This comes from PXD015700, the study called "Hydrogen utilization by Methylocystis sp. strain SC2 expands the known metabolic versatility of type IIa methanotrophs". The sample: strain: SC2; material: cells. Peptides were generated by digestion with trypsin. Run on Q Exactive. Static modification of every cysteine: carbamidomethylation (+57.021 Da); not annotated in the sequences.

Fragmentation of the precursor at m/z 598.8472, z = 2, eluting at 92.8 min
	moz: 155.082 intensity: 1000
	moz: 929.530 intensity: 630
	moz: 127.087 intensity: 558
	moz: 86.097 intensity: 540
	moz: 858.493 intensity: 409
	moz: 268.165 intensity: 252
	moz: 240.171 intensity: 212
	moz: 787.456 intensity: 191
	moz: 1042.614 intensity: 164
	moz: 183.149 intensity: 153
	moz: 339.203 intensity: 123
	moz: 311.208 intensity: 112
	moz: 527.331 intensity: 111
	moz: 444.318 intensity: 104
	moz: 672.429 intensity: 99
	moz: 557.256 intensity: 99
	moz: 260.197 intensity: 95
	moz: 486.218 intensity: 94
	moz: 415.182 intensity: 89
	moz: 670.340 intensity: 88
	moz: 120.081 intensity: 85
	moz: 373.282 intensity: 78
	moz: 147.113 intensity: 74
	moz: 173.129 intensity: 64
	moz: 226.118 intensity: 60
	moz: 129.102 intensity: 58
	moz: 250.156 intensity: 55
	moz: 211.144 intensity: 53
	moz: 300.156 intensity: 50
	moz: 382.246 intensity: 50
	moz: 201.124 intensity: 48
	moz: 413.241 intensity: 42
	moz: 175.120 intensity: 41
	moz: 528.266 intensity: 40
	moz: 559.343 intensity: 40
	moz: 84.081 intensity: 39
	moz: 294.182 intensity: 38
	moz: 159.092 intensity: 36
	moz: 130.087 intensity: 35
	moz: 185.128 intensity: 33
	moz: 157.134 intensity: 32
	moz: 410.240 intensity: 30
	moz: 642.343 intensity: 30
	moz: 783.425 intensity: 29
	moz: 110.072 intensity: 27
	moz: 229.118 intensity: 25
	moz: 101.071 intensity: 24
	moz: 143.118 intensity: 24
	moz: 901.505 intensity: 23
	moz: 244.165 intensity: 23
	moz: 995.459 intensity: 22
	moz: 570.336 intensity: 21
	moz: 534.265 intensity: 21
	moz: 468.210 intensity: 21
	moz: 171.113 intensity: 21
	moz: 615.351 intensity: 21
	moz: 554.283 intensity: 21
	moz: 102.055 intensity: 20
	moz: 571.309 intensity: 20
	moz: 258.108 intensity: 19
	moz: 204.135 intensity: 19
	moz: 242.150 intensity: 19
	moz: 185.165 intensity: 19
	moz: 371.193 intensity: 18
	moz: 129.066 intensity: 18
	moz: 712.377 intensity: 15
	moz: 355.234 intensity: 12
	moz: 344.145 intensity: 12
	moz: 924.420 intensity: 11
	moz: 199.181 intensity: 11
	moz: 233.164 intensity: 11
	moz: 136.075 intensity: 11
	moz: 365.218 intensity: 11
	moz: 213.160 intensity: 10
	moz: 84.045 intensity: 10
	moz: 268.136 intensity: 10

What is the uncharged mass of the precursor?
Mass (neutral) 1195.680 Da, computed as (m/z − 1.00728) × 2.

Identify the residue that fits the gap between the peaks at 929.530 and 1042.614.
Gap 113.084: leucine or isoleucine (L/I), residue mass 113.084.

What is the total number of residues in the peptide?
Peptide length = 12 residues.

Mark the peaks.
84.081 → immonium K-NH3
86.097 → immonium L/I
127.087 → a2
129.102 → y1-H2O
130.087 → y1-NH3
147.113 → y1
155.082 → b2
157.134 → int IA-CO
183.149 → int PI-CO
185.128 → int IA
201.124 → int DL-CO
211.144 → int PI
229.118 → int DL
240.171 → a3
250.156 → b3-H2O
258.108 → int AAD
260.197 → y2
268.165 → b3
300.156 → int ADL
311.208 → a4
339.203 → b4
344.145 → int DLD
371.193 → int IAAD
373.282 → y3
382.246 → a5
410.240 → b5
413.241 → int LDAI
415.182 → int ADLD
444.318 → y4
559.343 → y5
570.336 → y11++
672.429 → y6
787.456 → y7
858.493 → y8
929.530 → y9
1042.614 → y10

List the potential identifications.
1. GPIAADLDAILK (0.99)

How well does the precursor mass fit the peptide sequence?
From the calculated m/z, 598.8479, an error of -1.2 ppm follows.

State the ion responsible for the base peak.
It is b2 at m/z 155.082: the first 2 residues (GP), charge 1+.

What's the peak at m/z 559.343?
m/z 559.343 is assigned as y5, that is, the last 5 residues (DAILK), charge 1+.

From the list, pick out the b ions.
b2, b3, b4 and b5.